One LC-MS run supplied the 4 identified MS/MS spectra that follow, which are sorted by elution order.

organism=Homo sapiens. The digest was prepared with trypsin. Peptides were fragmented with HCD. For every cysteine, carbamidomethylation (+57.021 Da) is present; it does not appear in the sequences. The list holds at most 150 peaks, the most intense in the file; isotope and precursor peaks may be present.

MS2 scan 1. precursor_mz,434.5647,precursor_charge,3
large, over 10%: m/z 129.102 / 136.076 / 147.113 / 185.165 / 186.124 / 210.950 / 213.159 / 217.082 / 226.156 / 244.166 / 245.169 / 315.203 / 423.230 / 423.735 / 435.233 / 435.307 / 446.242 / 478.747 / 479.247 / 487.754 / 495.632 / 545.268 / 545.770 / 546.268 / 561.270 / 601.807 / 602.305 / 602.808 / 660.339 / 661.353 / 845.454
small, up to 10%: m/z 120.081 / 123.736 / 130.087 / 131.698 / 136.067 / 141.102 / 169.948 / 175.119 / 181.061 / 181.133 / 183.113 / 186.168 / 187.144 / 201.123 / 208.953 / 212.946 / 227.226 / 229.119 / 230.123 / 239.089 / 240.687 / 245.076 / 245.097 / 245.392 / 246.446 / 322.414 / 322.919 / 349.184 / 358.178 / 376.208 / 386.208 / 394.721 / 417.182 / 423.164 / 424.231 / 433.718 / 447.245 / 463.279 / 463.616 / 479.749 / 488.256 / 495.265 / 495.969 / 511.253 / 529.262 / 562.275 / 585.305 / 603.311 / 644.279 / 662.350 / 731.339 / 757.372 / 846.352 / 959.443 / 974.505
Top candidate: VLDEGKVN[+0.9840]MAPK 99%
Intensity explained: 75%
Annotated peaks: 147.113 -> y_1 | 244.166 -> y_2 | 315.203 -> y_3 | 446.242 -> y_4 | 561.270 -> y_5 | 660.339 -> y_6 | 394.721 -> y_7++ | 845.454 -> y_8 | 423.230 -> y_8++ | 974.505 -> y_9 | 487.754 -> y_9++ | 545.268 -> y_10++ | 601.807 -> y_11++ | 213.159 -> b_2 | 129.102 -> y_1-H2O | 130.087 -> y_1-NH3 | 226.156 -> y_2-H2O | 386.208 -> y_7-NH3++ | 478.747 -> y_9-H2O++ | 185.165 -> a_2 | 186.124 -> internal GK | 201.123 -> internal LD-CO | 217.082 -> internal DE-CO | 229.119 -> internal LD | 245.076 -> internal DE | 417.182 -> internal VN[+0.9840]MA | 186.168 -> a_2 iso1 | 245.169 -> y_2 iso1 | 423.735 -> y_8++ iso1 | 447.245 -> y_4 iso1 | 479.247 -> y_9-H2O++ iso1 | 479.749 -> y_9-H2O++ iso2 | 488.256 -> y_9++ iso1 | 545.770 -> y_10++ iso1 | 546.268 -> y_10++ iso2 | 562.275 -> y_5 iso1 | 602.305 -> y_11++ iso1 | 602.808 -> y_11++ iso2 | 603.311 -> y_11++ iso3

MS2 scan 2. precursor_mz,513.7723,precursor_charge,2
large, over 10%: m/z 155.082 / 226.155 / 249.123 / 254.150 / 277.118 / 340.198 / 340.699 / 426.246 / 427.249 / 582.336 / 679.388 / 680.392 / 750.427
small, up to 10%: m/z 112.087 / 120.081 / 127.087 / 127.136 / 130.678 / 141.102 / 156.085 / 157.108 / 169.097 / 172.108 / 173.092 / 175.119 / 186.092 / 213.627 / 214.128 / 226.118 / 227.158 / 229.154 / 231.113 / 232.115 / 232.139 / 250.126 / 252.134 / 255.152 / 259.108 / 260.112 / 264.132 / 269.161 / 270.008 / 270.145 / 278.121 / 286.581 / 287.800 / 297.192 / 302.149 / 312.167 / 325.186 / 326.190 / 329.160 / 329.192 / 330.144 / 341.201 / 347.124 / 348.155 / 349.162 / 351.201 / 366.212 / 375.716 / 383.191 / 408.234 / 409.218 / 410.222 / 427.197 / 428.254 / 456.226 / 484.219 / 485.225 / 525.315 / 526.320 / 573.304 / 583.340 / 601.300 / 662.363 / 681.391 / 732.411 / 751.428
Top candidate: EFAPGVPPGR 99%
Intensity explained: 89%
Annotated peaks: 175.119 -> y_1 | 232.139 -> y_2 | 329.192 -> y_3 | 426.246 -> y_4 | 525.315 -> y_5 | 582.336 -> y_6 | 679.388 -> y_7 | 340.198 -> y_7++ | 750.427 -> y_8 | 375.716 -> y_8++ | 277.118 -> b_2 | 348.155 -> b_3 | 601.300 -> b_6 | 157.108 -> y_1-H2O | 214.128 -> y_2-H2O | 312.167 -> y_3-NH3 | 408.234 -> y_4-H2O | 409.218 -> y_4-NH3 | 662.363 -> y_7-NH3 | 259.108 -> b_2-H2O | 330.144 -> b_3-H2O | 427.197 -> b_4-H2O | 484.219 -> b_5-H2O | 249.123 -> a_2 | 573.304 -> a_6 | 127.087 -> internal PG-CO | 141.102 -> internal AP-CO | 155.082 -> internal PG | 169.097 -> internal AP | 226.118 -> internal APG | 252.134 -> internal PPG | 254.150 -> internal PGV | 325.186 -> internal APGV | 351.201 -> internal PGVP | 112.087 -> immonium R-NH3 | 120.081 -> immonium F | 156.085 -> internal PG iso1 | 250.126 -> a_2 iso1 | 255.152 -> internal PGV iso1 | 260.112 -> b_2-H2O iso1 | 278.121 -> b_2 iso1 | 326.190 -> internal APGV iso1 | 340.699 -> y_7++ iso1 | 341.201 -> y_7++ iso2 | 410.222 -> y_4-NH3 iso1 | 427.249 -> y_4 iso1 | 428.254 -> y_4 iso2 | 485.225 -> b_5-H2O iso1 | 526.320 -> y_5 iso1 | 583.340 -> y_6 iso1 | 680.392 -> y_7 iso1 | 681.391 -> y_7 iso2 | 751.428 -> y_8 iso1

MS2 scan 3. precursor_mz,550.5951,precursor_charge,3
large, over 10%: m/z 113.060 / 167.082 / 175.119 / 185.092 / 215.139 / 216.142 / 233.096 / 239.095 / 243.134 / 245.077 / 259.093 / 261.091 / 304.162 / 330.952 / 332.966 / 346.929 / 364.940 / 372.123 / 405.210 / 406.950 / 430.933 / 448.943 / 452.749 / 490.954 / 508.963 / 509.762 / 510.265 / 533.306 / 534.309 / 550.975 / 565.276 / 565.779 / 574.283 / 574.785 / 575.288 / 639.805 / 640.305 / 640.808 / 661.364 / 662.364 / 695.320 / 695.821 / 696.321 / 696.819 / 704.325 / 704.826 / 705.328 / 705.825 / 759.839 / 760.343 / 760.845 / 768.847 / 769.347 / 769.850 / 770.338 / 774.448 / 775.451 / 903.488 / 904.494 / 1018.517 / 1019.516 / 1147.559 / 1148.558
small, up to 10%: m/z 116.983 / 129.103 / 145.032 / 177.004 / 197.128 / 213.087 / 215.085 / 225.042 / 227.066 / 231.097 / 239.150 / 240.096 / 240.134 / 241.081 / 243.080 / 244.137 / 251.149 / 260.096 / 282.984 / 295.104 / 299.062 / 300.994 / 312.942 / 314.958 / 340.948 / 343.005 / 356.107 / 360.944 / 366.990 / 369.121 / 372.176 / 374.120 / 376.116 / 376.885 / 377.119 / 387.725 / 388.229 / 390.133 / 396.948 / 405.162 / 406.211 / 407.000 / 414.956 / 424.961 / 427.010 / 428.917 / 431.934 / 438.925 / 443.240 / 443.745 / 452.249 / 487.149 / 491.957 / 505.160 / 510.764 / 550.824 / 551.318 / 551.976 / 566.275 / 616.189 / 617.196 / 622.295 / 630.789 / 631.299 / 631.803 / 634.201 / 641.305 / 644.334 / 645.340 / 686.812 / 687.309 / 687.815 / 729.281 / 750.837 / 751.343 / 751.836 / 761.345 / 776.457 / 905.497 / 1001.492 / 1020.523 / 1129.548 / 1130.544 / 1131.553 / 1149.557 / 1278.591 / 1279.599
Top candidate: IEEMEDELQKTER 99%
Intensity explained: 65%
Annotated peaks: 175.119 -> y_1 | 304.162 -> y_2 | 405.210 -> y_3 | 533.306 -> y_4 | 661.364 -> y_5 | 774.448 -> y_6 | 387.725 -> y_6++ | 903.488 -> y_7 | 452.249 -> y_7++ | 1018.517 -> y_8 | 509.762 -> y_8++ | 1147.559 -> y_9 | 574.283 -> y_9++ | 1278.591 -> y_10 | 639.805 -> y_10++ | 704.325 -> y_11++ | 768.847 -> y_12++ | 243.134 -> b_2 | 372.176 -> b_3 | 644.334 -> y_5-NH3 | 443.240 -> y_7-H2O++ | 1001.492 -> y_8-NH3 | 1129.548 -> y_9-H2O | 565.276 -> y_9-H2O++ | 695.320 -> y_11-H2O++ | 759.839 -> y_12-H2O++ | 729.281 -> b_6-H2O | 215.139 -> a_2 | 213.087 -> internal TE-H2O | 227.066 -> internal ED-H2O | 231.097 -> internal TE | 233.096 -> internal EM-CO | 241.081 -> internal EE-H2O | 243.080 -> internal EM-H2O | 245.077 -> internal ED | 259.093 -> internal EE | 261.091 -> internal EM | 356.107 -> internal EDE-H2O | 372.123 -> internal EEM-H2O | 374.120 -> internal EDE | 376.116 -> internal MED | 390.133 -> internal EEM | 505.160 -> internal EMED | 216.142 -> a_2 iso1 | 244.137 -> b_2 iso1 | 260.096 -> internal EE iso1 | 377.119 -> internal MED iso1 | 406.211 -> y_3 iso1 | 443.745 -> y_7-H2O++ iso1 | 510.265 -> y_8++ iso1 | 510.764 -> y_8++ iso2 | 534.309 -> y_4 iso1 | 565.779 -> y_9-H2O++ iso1 | 566.275 -> y_9-H2O++ iso2 | 574.785 -> y_9++ iso1 | 575.288 -> y_9++ iso2 | 640.305 -> y_10++ iso1 | 640.808 -> y_10++ iso2 | 641.305 -> y_10++ iso3 | 645.340 -> y_5-NH3 iso1 | 662.364 -> y_5 iso1 | 695.821 -> y_11-H2O++ iso1 | 696.321 -> y_11-H2O++ iso2 | 696.819 -> y_11-H2O++ iso3 | 704.826 -> y_11++ iso1 | 705.328 -> y_11++ iso2 | 705.825 -> y_11++ iso3 | 769.347 -> y_12++ iso1 | 769.850 -> y_12++ iso2 | 775.451 -> y_6 iso1 | 776.457 -> y_6 iso2 | 904.494 -> y_7 iso1 | 905.497 -> y_7 iso2 | 1019.516 -> y_8 iso1 | 1020.523 -> y_8 iso2 | 1130.544 -> y_9-H2O iso1 | 1131.553 -> y_9-H2O iso2 | 1148.558 -> y_9 iso1 | 1149.557 -> y_9 iso2 | 1279.599 -> y_10 iso1

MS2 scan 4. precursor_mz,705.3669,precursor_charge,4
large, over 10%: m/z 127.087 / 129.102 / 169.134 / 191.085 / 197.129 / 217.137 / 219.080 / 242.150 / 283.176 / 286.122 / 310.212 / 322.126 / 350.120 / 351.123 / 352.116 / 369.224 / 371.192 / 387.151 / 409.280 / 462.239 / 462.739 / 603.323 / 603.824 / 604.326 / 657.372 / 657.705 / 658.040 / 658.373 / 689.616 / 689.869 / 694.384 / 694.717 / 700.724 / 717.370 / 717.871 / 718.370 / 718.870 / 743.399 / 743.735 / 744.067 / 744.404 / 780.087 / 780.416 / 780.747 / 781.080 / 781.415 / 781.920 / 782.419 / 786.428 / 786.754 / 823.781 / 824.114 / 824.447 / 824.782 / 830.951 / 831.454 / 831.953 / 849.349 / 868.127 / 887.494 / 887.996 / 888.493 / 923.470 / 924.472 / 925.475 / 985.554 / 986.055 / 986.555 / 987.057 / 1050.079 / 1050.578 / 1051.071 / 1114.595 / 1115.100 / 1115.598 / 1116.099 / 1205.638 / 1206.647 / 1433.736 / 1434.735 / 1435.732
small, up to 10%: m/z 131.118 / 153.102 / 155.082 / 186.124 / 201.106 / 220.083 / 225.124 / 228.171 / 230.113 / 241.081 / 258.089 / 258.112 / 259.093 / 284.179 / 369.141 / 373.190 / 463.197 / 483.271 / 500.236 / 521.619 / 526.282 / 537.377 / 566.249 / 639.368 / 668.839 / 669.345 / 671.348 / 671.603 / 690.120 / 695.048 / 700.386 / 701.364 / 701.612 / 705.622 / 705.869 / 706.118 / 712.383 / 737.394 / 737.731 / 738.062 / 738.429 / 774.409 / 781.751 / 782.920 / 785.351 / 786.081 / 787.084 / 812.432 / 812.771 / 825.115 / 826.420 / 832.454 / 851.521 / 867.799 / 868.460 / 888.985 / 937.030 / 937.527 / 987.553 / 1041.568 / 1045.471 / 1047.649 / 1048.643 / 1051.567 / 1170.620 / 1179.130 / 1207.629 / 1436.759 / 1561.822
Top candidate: M[+15.9949]AMLQEEPVIVKPMPGKPNTQNPPR 95%
Intensity explained: 74%
Annotated peaks: 369.224 -> y_3 | 483.271 -> y_4 | 826.420 -> y_7 | 923.470 -> y_8 | 462.239 -> y_8++ | 526.282 -> y_9++ | 1205.638 -> y_11 | 603.323 -> y_11++ | 668.839 -> y_12++ | 1433.736 -> y_13 | 717.370 -> y_13++ | 1561.822 -> y_14 | 830.951 -> y_15++ | 887.494 -> y_16++ | 937.030 -> y_17++ | 985.554 -> y_18++ | 657.372 -> y_18+++ | 1050.079 -> y_19++ | 700.386 -> y_19+++ | 1114.595 -> y_20++ | 743.399 -> y_20+++ | 786.081 -> y_21+++ | 823.781 -> y_22+++ | 219.080 -> b_2 | 350.120 -> b_3 | 849.349 -> b_7 | 1045.471 -> b_9 | 1041.568 -> y_19-NH3++ | 155.082 -> b_2-CH4SO | 286.122 -> b_3-CH4SO | 785.351 -> b_7-CH4SO | 191.085 -> a_2 | 322.126 -> a_3 | 169.134 -> internal PV-CO | 186.124 -> internal GK | 197.129 -> internal PV | 228.171 -> internal VK | 230.113 -> internal TQ | 241.081 -> internal EE-H2O | 242.150 -> internal LQ | 259.093 -> internal EE | 283.176 -> internal PGK | 310.212 -> internal PVI | 369.141 -> internal QEE-H2O | 371.192 -> internal LQE | 373.190 -> internal MLQ | 387.151 -> internal QEE | 409.280 -> internal PVIV | 500.236 -> internal LQEE | 537.377 -> internal PVIVK | 220.083 -> b_2 iso1 | 284.179 -> internal PGK iso1 | 351.123 -> b_3 iso1 | 462.739 -> y_8++ iso1 | 603.824 -> y_11++ iso1 | 604.326 -> y_11++ iso2 | 657.705 -> y_18+++ iso1 | 658.040 -> y_18+++ iso2 | 658.373 -> y_18+++ iso3 | 669.345 -> y_12++ iso1 | 700.724 -> y_19+++ iso1 | 717.871 -> y_13++ iso1 | 718.370 -> y_13++ iso2 | 718.870 -> y_13++ iso3 | 743.735 -> y_20+++ iso1 | 744.067 -> y_20+++ iso2 | 744.404 -> y_20+++ iso3 | 824.114 -> y_22+++ iso1 | 824.447 -> y_22+++ iso2 | 824.782 -> y_22+++ iso3 | 831.454 -> y_15++ iso1 | 831.953 -> y_15++ iso2 | 832.454 -> y_15++ iso3 | 887.996 -> y_16++ iso1 | 888.493 -> y_16++ iso2 | 924.472 -> y_8 iso1 | 925.475 -> y_8 iso2 | 937.527 -> y_17++ iso1 | 986.055 -> y_18++ iso1 | 986.555 -> y_18++ iso2 | 987.057 -> y_18++ iso3 | 1050.578 -> y_19++ iso1 | 1051.071 -> y_19++ iso2 | 1051.567 -> y_19++ iso3 | 1115.100 -> y_20++ iso1 | 1115.598 -> y_20++ iso2 | 1116.099 -> y_20++ iso3 | 1206.647 -> y_11 iso1 | 1434.735 -> y_13 iso1 | 1435.732 -> y_13 iso2